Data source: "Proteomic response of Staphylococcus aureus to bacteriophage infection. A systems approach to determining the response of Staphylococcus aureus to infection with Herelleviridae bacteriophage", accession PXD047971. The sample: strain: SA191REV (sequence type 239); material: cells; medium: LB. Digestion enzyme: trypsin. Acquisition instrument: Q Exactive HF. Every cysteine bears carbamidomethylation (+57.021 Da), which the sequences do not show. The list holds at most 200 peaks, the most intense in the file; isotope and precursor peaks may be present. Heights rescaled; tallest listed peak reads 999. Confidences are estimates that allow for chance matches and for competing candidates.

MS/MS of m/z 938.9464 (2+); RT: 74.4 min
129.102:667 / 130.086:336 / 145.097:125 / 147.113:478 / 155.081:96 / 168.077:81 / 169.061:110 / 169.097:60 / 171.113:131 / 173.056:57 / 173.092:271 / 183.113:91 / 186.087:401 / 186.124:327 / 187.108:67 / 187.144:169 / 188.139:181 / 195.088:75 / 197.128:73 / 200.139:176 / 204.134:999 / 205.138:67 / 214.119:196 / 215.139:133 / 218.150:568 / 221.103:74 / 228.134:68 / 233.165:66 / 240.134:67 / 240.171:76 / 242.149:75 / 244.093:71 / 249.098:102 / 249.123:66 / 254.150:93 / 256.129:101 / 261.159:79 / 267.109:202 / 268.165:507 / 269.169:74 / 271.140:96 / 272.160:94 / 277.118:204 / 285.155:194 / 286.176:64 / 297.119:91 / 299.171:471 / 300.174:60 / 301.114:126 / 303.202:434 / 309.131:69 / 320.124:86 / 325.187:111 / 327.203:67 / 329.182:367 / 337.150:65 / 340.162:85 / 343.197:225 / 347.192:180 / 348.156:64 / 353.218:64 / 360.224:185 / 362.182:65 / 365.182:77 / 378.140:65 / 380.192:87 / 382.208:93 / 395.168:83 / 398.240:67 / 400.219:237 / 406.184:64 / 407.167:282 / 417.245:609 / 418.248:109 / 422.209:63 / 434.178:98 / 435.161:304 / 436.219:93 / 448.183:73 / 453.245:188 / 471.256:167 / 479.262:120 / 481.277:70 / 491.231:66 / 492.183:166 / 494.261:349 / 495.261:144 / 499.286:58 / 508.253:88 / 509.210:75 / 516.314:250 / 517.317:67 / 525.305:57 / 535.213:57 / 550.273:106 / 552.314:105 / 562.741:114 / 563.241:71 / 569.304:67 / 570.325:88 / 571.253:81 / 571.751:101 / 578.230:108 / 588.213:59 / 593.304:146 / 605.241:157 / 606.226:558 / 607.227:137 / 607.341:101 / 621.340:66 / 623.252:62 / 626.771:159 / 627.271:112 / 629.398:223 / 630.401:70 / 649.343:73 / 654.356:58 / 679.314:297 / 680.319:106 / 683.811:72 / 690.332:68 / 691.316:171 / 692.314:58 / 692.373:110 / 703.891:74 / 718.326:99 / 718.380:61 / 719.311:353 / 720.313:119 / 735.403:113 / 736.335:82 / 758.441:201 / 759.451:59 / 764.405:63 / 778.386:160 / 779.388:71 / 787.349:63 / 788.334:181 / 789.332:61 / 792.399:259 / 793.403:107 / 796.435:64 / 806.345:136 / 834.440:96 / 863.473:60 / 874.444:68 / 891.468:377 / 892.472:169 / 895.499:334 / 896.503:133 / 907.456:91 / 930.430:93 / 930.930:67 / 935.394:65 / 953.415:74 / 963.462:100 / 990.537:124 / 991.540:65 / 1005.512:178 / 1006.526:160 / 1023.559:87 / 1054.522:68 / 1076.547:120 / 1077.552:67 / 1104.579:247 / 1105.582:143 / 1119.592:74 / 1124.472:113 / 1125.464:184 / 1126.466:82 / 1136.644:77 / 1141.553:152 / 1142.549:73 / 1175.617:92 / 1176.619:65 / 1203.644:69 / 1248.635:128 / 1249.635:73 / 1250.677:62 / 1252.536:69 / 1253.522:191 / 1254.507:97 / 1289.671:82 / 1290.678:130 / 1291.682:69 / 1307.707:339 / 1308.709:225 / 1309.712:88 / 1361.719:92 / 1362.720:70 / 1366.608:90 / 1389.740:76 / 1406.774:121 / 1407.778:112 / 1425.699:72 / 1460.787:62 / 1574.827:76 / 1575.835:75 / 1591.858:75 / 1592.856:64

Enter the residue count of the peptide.
Residues: 17.

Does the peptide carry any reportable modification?
No, none to report.

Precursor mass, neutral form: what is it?
Computed: 1875.878 Da. Method: (m/z − 1.00728) × 2.

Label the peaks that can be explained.
147.113 (y1), 218.150 (y2), 347.192 (y3), 494.261 (y4), 607.341 (y5), 735.403 (y6), 907.456 (y8), 1054.522 (y9), 1141.553 (y10), 1425.699 (y13), 186.087 (b2), 509.210 (b5), 623.252 (b6), 736.335 (b7), 571.751 (b11++), 129.102 (y1-H2O), 130.086 (y1-NH3), 200.139 (y2-H2O), 329.182 (y3-H2O), 718.380 (y6-NH3), 168.077 (b2-H2O), 169.061 (b2-NH3), 297.119 (b3-H2O), 434.178 (b4-H2O), 435.161 (b4-NH3), 492.183 (b5-NH3), 605.241 (b6-H2O), 606.226 (b6-NH3), 718.326 (b7-H2O), 719.311 (b7-NH3), 806.345 (b8-NH3), 953.415 (b9-NH3), 1124.472 (b11-H2O), 1125.464 (b11-NH3), 562.741 (b11-H2O++), 1252.536 (b12-H2O), 1253.522 (b12-NH3), 626.771 (b12-H2O++), 1366.608 (b13-NH3), 683.811 (b13-NH3++), 930.430 (p-NH3++), 285.155 (internal GNI), 301.114 (internal GDQ), 309.131 (internal HGN), 320.124 (internal FGD), 348.156 (internal FEA), 448.183 (internal FGDQ), 495.261 (y4 isotope), 563.241 (b11-H2O++ isotope), 607.227 (b6-NH3 isotope), 627.271 (b12-H2O++ isotope), 720.313 (b7-NH3 isotope), 930.930 (p-NH3++ isotope), 1126.466 (b11-NH3 isotope), 1142.549 (y10 isotope)

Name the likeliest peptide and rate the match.
1) QGEHGNISFGDQLFEAK - 99%
Probably mixed in: ATIGQVGNLQHELVNVGK, charge 2, m/z 939.02; its peaks: 173.092 (b2), 204.134 (y2), 286.176 (b3), 303.202 (y3), 343.197 (b4), 417.245 (y4), 471.256 (b5), 516.314 (y5), 570.325 (b6), 629.398 (y6), 758.441 (y7), 895.499 (y8), 1023.559 (y9), 1119.592 (b11), 1136.644 (y10), 1248.635 (b12), 1250.677 (y11), 1307.707 (y12), 1361.719 (b13), 1406.774 (y13), 1460.787 (b14), 1574.827 (b15), 1591.858 (y15)